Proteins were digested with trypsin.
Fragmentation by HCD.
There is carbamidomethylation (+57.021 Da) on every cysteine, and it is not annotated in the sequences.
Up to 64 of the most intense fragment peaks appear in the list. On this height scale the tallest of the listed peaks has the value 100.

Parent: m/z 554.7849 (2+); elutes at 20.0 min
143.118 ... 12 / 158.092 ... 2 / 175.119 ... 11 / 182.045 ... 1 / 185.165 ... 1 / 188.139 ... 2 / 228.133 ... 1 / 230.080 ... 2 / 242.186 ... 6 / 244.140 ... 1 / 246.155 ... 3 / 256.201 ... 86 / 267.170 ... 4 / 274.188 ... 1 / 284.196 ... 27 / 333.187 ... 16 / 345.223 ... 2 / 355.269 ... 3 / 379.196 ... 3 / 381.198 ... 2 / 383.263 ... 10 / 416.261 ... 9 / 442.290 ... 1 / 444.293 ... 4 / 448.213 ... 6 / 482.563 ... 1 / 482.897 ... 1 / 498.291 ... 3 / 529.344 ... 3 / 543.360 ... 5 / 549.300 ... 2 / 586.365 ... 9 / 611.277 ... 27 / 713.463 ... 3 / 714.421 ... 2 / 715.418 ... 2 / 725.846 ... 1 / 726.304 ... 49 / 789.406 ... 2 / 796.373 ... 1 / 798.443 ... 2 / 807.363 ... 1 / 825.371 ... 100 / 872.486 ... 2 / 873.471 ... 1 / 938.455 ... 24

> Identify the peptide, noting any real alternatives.
(ac)-KLVDYDSAR
Reliability: 95%

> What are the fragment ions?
{"143.118": "a1", "158.092": "y1-NH3", "175.119": "y1", "246.155": "y2", "256.201": "a2", "267.170": "b2-NH3", "284.196": "b2", "333.187": "y3", "355.269": "a3", "383.263": "b3", "448.213": "y4", "498.291": "b4", "611.277": "y5", "726.304": "y6", "807.363": "y7-H2O", "825.371": "y7", "938.455": "y8"}

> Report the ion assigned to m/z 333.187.
The ion at m/z 333.187 is y3, corresponding to the last 3 residues (SAR), charge 1+.

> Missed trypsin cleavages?
The count is 1, after K1.